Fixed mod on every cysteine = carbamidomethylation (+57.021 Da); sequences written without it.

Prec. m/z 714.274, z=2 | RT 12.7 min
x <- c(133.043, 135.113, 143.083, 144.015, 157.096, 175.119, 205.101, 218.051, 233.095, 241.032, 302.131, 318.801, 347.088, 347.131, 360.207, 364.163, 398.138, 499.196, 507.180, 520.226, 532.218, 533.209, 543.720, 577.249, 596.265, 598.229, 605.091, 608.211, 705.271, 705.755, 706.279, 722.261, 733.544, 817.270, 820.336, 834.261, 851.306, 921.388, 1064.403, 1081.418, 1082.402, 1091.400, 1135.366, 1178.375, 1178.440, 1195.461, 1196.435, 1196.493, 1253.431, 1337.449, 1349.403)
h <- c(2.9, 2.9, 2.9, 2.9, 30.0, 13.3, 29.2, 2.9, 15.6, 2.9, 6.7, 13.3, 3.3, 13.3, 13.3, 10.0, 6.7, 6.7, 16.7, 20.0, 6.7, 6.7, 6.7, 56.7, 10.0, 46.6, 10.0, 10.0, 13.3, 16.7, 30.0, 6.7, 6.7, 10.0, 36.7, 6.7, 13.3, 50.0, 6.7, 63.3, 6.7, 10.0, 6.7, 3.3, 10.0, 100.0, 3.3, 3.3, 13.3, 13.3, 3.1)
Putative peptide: TMNCTNEGCNAR
ID confidence: 0.99
Formula: C51H86N20O22S3
Theoretical neutral mass: 1426.5388 Da
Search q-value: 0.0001
Taxon: Actinidia chinensis
Assigned peaks:
1195.46 → y10
1081.42 → y9
577.25 → y5
921.39 → y8
598.23 → y10^2
820.34 → y7
205.10 → a2
520.23 → y4
705.76 → parent-NH3^2
233.10 → b2
175.12 → y1
705.27 → parent-H2O^2
851.31 → b7
1253.43 → b11
608.21 → b5
1178.44 → y10-NH3
722.26 → b6
834.26 → b7-NH3
1064.40 → y9-NH3
133.04 → imm(C(cam))

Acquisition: Origin (species): Actinidia chinensis. EVs pelleted by ultracentrifugation (100000 g) from germination medium, lysed in RIPA, S-trap trypsin digestion, RP-HPLC (C18 microflow) on TripleTOF 6600+, data-dependent acquisition (Top 30). Sample conditions: material: extracellular vesicles from pollen; treatment: germinated pollen; medium: germination medium (10% sucrose, boric acid, calcium nitrate). Cleaved with trypsin. These spectra were measured on TripleTOF 6600.